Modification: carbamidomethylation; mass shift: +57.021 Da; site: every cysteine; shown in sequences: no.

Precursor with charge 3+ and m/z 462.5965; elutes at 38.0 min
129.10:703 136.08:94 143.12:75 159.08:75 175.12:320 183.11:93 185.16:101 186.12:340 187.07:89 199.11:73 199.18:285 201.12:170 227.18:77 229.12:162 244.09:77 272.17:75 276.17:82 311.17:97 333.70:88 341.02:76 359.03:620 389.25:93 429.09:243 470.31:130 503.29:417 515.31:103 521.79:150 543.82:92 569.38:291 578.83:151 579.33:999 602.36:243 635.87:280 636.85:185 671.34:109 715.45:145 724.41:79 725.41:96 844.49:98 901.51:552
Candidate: IDAGKGEIVNLTR
Confidence: 99%
Elemental formula: C59H104N18O20
Calculated mass: 1384.7674 Da
Explained intensity: 53%
Neutral mass: 1384.768 Da
Assignments: 159.08 is internal-DA-CO | 175.12 is y1 | 186.12 is y3-H2O^2+ | 187.07 is internal-DA | 201.12 is a2 | 229.12 is b2 | 244.09 is internal-DAG | 276.17 is y2 | 389.25 is y3 | 503.29 is y4 | 515.31 is y9^2+ | 543.82 is y10^2+ | 579.33 is y11^2+ | 602.36 is y5 | 636.85 is y12^2+ | 671.34 is b7 | 715.45 is y6 | 844.49 is y7 | 901.51 is y8

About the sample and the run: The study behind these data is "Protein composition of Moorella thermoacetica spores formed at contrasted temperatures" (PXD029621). Species of origin: Moorella thermoacetica ATCC 39073. Sample details: strain: ATCC 39073; material: spores; treatment: sporulation at 55 °C; medium: meat liver agar; extract: total spore protein extract. The peptides result from digestion with trypsin. Fragmentation by HCD; spectra measured on Exactive Plus.